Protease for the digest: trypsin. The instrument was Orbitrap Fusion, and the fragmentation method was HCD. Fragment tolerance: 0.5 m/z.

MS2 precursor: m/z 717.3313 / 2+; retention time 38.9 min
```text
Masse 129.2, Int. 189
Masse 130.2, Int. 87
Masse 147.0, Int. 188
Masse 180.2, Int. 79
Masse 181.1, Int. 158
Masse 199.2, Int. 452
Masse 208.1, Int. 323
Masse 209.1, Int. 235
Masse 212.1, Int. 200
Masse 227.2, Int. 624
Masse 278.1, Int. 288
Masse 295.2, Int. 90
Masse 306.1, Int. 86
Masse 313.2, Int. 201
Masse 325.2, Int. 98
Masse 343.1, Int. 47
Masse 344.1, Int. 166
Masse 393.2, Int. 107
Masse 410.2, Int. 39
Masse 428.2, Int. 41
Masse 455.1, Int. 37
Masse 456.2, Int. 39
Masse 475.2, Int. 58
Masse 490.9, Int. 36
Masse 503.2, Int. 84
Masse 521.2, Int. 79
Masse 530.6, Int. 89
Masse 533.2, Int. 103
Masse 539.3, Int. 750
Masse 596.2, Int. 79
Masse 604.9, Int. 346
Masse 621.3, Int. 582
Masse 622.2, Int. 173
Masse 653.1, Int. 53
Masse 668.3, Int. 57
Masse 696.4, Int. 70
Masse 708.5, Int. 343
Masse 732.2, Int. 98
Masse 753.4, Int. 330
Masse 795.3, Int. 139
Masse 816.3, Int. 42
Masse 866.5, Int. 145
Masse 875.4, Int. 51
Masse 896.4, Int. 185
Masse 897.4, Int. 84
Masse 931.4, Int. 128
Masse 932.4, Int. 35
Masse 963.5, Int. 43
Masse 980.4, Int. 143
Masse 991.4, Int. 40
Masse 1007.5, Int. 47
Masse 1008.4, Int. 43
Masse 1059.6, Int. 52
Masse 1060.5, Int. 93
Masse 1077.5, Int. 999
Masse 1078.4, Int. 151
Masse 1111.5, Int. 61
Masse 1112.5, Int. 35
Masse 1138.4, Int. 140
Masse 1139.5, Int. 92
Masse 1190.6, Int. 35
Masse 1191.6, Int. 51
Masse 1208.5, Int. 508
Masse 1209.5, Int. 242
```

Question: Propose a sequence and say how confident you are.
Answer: QPPSQFQPMDMK
Assignment confidence: secure

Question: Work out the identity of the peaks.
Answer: 129.2: y1-H2O | 147.0: y1 | 208.1: b2-H2O | 278.1: y2 | 295.2: a3 | 306.1: b3-NH3 | 393.2: y3 or b4-NH3 | 410.2: b4 | 521.2: b5-NH3 | 604.9: y10++ | 621.3: y5 | 622.2: y5 isotope | 668.3: b6-NH3 | 708.5: prec-H2O++ | 732.2: y6-NH3 | 795.3: b7-H2O | 896.4: y7 | 897.4: y7 isotope | 1007.5: y8-NH3 | 1111.5: y9 | 1112.5: y9 isotope | 1138.4: b10-H2O | 1190.6: y10-H2O | 1191.6: y10-NH3 | 1208.5: y10 | 1209.5: y10 isotope

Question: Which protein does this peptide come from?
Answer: DNA replication licensing factor mcm7-B (mcm7-b, Q7ZXB1), residues 545 to 556.